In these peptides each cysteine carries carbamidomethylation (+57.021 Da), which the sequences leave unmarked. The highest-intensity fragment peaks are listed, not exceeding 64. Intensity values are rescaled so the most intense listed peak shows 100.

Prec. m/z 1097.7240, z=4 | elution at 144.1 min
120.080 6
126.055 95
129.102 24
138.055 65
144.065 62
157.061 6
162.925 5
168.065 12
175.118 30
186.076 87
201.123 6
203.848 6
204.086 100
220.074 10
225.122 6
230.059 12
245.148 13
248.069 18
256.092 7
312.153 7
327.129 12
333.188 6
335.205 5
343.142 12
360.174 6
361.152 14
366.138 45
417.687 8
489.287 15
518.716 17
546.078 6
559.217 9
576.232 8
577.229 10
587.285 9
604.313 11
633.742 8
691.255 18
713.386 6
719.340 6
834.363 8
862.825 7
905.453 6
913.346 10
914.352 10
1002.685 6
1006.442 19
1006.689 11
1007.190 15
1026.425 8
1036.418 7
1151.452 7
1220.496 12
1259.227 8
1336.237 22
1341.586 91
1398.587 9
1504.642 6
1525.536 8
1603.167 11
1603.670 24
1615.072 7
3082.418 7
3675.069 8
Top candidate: CSISELKPTPDNLENEGSIITLDDDDDSDDDDTGRR and O-linked sugar of composition HexNAc1Hex1 (+365.132 Da), position not fixed by the fragments
Assignment confidence: strong, 90%
Identified fragments: ox HexNAc fragment at 138.06, ox HexNAc fragment at 144.07, ox HexNAc-2H2O at 168.07, y1 at 175.12, ox HexNAc-H2O at 186.08, int(SI) at 201.12, ox HexNAc at 204.09, a2 at 220.07, b2-H2O at 230.06, y4++ at 245.15, b2 at 248.07, int(PDN) at 327.13, b3-H2O at 343.14, y6++ at 360.17, b3 at 361.15, ox HexHexNAc at 366.14, y7++ at 417.69, y4 at 489.29, y9++ at 518.72, b5-H2O at 559.22, y10++ at 576.23, b5 at 577.23, y5-NH3 at 587.29, y5 at 604.31, y11++ at 633.74, y12++ at 691.26, y6 at 719.34, y7 at 834.36, y15++ at 862.83, y16++ at 913.35, Y0++++ at 1006.44, Y0++++ isotope at 1006.69, y18++ at 1026.43, y9 at 1036.42, y10 at 1151.45, y34+++ at 1259.23, Y0+++ at 1341.59, y29++ at 1603.17, y29++ isotope at 1603.67

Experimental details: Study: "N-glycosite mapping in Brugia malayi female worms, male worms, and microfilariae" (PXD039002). This sample is of Brugia malayi origin. Sample details: material: whole worms; time: adult male; treatment: PNGase F deglycosylation in 18O water; extract: total tryptic peptides (no enrichment). Enzyme: trypsin. The mass spectrometer used for acquisition was Q Exactive.